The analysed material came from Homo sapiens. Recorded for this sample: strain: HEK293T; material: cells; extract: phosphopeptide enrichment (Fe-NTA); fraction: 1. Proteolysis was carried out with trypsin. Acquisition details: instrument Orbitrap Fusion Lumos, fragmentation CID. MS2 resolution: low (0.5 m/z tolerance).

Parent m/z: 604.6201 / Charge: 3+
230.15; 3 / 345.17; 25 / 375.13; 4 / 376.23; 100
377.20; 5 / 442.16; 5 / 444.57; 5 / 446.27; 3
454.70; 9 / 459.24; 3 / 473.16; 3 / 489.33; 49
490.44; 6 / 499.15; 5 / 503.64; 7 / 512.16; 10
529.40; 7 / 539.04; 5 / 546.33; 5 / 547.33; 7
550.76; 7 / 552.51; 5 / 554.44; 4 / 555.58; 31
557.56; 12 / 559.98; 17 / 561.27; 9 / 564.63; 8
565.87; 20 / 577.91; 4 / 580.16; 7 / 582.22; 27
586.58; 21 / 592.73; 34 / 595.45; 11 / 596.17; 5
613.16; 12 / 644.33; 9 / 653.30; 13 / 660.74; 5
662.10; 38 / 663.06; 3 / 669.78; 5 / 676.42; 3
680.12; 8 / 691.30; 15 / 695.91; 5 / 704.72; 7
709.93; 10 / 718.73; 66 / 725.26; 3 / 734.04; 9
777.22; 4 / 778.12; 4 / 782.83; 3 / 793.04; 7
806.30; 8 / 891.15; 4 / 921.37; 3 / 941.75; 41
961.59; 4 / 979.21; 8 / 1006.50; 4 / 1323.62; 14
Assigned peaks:
376.23	y1
489.33	y2
691.30	y4
806.30	y5
921.37	y6
345.17	b1
442.16	b2
499.15	b3
680.12	b4
777.22	b5
446.27	b6++
1006.50	b7
503.64	b7++
561.27	b8++
662.10	b10++
718.73	b11++
725.26	y11-H2O++
582.22	b4-H3PO4
454.70	b7-H3PO4++
512.16	b8-H3PO4++
555.58	b9-H3PO4++
613.16	b10-H3PO4++
653.30	b10-H2O++
669.78	b11-H3PO4++
709.93	b11-H2O++
377.20	y1 iso1
490.44	y2 iso1
Rank 1: (+229.16)-DPGT(+79.97)PNDDSDIK(+229.16) - 0.99
Molecular formula: C67[13C]8H121N16[15N]2O31P | Monoisotopic mass: 1810.8392 Da | Error: -0.4 ppm | From protein: B-cell CLL/lymphoma 9 protein (BCL9, O00512) | Protein positions: 112-123 | Measured neutral mass: 1810.838 Da | Order not shown by the fragments: S9-D10